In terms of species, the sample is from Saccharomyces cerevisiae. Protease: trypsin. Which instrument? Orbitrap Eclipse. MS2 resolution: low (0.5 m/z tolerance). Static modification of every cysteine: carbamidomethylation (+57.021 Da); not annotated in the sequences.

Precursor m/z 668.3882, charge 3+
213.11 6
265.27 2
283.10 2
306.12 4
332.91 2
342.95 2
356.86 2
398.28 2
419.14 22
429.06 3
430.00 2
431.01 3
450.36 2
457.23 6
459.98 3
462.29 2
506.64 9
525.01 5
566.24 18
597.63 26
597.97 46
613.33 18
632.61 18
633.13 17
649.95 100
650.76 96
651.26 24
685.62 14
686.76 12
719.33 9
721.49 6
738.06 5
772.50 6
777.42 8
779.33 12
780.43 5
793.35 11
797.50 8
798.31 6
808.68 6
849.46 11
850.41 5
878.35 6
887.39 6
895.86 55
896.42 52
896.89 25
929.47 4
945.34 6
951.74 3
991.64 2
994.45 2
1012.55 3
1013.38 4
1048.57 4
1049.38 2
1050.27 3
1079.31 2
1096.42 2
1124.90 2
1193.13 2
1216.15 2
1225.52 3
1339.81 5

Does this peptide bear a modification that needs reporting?
No.

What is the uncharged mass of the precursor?
Neutral mass: 2002.143 Da; formula: (m/z − 1.00728) × 3.

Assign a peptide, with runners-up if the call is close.
LVPFAAVVSAGIVNVFLMR [99%]

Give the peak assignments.
b2 = 213.11; y2 = 306.12; y3 = 419.14; b4 = 457.23; b11^2 = 506.64; y9^2 = 525.01; y4 = 566.24; b13^2 = 613.33; b15^2 = 719.33; y6 = 779.33; y6 iso1 = 780.43; b16^2 = 793.35; b8 = 797.50; b17^2 = 849.46; y7 = 878.35; y17^2 = 895.86; b11-H2O = 994.45; b11 = 1012.55; y9 = 1048.57; y9 iso1 = 1049.38

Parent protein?
Sideroflexin FSF1 (FSF1, Q12029), residues 184 to 202.

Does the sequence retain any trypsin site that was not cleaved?
It has none.